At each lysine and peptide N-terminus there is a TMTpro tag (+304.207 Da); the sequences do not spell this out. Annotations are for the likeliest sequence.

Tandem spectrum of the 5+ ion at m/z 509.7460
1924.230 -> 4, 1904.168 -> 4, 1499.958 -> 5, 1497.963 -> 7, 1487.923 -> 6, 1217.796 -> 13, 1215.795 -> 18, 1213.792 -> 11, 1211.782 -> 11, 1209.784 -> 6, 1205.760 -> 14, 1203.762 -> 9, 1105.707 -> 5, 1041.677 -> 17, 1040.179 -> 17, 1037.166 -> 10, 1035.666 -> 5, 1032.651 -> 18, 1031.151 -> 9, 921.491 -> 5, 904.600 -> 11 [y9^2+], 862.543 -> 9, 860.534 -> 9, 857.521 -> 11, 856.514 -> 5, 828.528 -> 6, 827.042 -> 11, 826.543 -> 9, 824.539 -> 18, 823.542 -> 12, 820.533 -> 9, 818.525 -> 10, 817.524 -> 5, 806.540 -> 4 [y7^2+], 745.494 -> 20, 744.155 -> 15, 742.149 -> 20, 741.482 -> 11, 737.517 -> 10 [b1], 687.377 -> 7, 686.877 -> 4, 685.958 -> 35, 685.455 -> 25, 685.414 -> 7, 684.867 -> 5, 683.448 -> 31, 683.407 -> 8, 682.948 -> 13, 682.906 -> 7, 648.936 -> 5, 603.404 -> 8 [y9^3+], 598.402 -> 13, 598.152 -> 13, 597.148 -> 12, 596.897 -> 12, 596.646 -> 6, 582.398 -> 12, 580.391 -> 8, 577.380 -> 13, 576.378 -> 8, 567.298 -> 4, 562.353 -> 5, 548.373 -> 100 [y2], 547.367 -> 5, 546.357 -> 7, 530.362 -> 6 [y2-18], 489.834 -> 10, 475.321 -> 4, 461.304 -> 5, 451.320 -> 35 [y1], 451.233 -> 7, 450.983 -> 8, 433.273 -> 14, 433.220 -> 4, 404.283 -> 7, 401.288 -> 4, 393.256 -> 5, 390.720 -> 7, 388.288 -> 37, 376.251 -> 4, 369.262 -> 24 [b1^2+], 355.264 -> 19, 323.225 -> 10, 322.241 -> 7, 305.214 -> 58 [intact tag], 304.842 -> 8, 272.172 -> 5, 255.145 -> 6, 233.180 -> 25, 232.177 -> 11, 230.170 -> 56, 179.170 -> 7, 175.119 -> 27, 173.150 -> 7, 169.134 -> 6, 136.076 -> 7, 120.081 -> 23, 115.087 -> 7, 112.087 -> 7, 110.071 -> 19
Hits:
1. KPVGAAKKPK (90%)
Formula: C87[13C]35H211N19[15N]10O26
Precursor error: -0.8 ppm
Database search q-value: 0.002
Protein's organism: Homo sapiens
Precursor neutral mass: 2543.694 Da

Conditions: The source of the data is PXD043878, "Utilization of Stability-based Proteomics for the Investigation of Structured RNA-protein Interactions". The sample comes from Homo sapiens. Conditions of this sample: strain: LNCaP; material: nuclear lysate. The digest was prepared with trypsin. MS2 spectra: HCD, acquired on Orbitrap Exploris 480.